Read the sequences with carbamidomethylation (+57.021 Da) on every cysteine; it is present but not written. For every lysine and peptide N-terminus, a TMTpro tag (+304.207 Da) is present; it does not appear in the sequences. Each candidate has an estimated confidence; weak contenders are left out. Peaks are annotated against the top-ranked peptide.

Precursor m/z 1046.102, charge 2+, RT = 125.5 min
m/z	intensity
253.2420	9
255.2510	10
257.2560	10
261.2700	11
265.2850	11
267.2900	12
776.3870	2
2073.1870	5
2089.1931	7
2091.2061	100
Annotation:
* 776.3870 = b4
* 2091.2061 = p
Match: NNENPTLLGVLNGK - possible
Precursor neutral mass: 2090.189 Da

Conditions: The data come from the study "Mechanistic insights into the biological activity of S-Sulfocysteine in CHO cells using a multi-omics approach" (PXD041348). The sample was prepared from Cricetulus griseus. Experimental condition: run type: fraction series; strain: CHO-K1 GS; material: cells; extract: tryptic peptides, high pH reversed-phase fraction; fraction: fraction 3. Proteins were subjected to digestion with trypsin. What were the spectra measured on? timsTOF Pro.